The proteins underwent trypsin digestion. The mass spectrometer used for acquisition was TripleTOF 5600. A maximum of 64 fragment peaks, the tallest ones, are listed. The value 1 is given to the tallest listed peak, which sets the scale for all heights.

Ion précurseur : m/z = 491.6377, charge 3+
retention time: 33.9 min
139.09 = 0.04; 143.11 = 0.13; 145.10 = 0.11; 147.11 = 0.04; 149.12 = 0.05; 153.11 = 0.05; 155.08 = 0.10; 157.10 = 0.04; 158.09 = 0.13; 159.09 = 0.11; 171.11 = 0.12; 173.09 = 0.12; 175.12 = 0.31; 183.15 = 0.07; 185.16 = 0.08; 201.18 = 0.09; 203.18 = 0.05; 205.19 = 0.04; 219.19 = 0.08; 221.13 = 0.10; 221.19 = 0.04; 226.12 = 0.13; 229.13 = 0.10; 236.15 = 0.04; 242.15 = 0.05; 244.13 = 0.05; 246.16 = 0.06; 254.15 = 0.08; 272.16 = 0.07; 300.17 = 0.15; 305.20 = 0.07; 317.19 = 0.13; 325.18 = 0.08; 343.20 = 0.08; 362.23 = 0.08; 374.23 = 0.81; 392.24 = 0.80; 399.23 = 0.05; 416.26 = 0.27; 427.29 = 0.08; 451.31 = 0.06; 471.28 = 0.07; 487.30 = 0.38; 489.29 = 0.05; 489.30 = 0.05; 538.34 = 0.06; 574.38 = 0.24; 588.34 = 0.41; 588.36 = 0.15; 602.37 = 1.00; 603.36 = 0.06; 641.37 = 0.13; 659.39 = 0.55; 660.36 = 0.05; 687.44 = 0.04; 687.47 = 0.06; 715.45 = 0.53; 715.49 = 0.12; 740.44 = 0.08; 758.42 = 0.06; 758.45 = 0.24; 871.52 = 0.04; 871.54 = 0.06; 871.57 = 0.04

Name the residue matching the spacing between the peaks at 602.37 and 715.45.
Here the gap is 113.08, a match for leucine or isoleucine (L/I) with its residue mass of 113.08.

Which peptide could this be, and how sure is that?
(itraq8)-SPILVATAVAAR [99%]

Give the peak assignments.
y1 175.12 | y2 246.16 | y3 317.19 | y4 416.26 | y5 487.30 | y6 588.34 | y7 659.39 | y8 758.45 | y9 871.54 | b1 392.24 | b2 489.30 | b3 602.37 | b4 715.45 | y1-NH3 158.09 | y2-NH3 229.13 | y3-NH3 300.17 | y4-NH3 399.23 | y7-H2O 641.37 | y8-H2O 740.44 | b2-H2O 471.28 | a3 574.38 | int AT-CO 145.10 | int AT-H2O 155.08 | int VA 171.11 | int AT 173.09 | int ATA-H2O 226.12 | int AVA 242.15 | int ATA 244.13 | int VAT-H2O 254.15 | int VAT 272.16 | int VATA 343.20

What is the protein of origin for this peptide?
RNA helicase (DDX3X, A0ABI7VTC2), residues 492 to 503; it is shared, with other genes numbering 1.

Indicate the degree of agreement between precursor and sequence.
The m/z calculates to 491.6416, so the error is -7.9 ppm.

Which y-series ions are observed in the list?
y1, y2, y3, y4, y5, y6, y7, y8 and y9.

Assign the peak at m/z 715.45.
m/z 715.45 corresponds to b4, i.e. the first 4 residues (SPIL), charge 1+.